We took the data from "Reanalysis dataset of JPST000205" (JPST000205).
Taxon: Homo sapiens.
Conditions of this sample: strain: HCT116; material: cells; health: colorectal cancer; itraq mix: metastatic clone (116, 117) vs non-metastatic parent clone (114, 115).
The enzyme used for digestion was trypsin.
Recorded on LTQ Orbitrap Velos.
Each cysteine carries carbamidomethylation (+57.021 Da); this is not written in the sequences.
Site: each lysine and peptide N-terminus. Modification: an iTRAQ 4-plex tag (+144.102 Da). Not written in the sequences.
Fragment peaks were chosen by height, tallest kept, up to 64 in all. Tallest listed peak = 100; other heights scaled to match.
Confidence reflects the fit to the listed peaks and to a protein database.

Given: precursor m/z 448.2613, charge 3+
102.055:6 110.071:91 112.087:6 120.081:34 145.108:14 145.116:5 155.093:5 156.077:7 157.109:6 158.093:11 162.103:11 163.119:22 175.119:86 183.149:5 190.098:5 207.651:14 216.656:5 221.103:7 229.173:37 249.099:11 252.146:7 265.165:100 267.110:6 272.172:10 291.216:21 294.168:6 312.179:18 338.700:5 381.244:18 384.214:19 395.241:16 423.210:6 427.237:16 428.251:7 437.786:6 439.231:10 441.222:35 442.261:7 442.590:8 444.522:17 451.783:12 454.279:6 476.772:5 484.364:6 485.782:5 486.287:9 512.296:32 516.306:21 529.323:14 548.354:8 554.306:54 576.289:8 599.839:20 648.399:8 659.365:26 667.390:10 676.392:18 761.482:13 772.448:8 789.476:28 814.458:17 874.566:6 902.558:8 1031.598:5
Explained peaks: 175.12 [y1 +R] | 312.18 [y2 +H] | 441.22 [y3 +E] | 554.31 [y4 +L] | 667.39 [y5 +L] | 814.46 [y6 +F] | 207.65 [b2++ +LR] | 529.32 [b3 +D] | 265.17 [b3++] | 676.39 [b4 +F] | 338.70 [b4++] | 789.48 [b5 +L] | 395.24 [b5++] | 902.56 [b6 +L] | 451.78 [b6++] | 1031.60 [b7 +E] | 516.31 [b7++] | 157.11 [y1-H2O] | 158.09 [y1-NH3] | 294.17 [y2-H2O] | 423.21 [y3-H2O] | 512.30 [b3-NH3] | 659.37 [b4-NH3] | 772.45 [b5-NH3] | 648.40 [a4] | 761.48 [a5] | 874.57 [a6] | 442.26 [p-H2O+++] | 442.59 [p-NH3+++] | 249.10 [internal EH-H2O] | 267.11 [internal EH] | 102.06 [imm. E] | 110.07 [imm. H] | 112.09 [imm. R-NH3] | 120.08 [imm. F]
Rank 1: LRDFLLEHR
Chance of being right: 0.99
Competing matches: n/a
Modifications: only the fixed ones | Error: -1.4 ppm | Matched intensity: 70% | Cleavages seen: 7 of 8 | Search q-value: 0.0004 | Order not fixed by the main ion series: L1-R2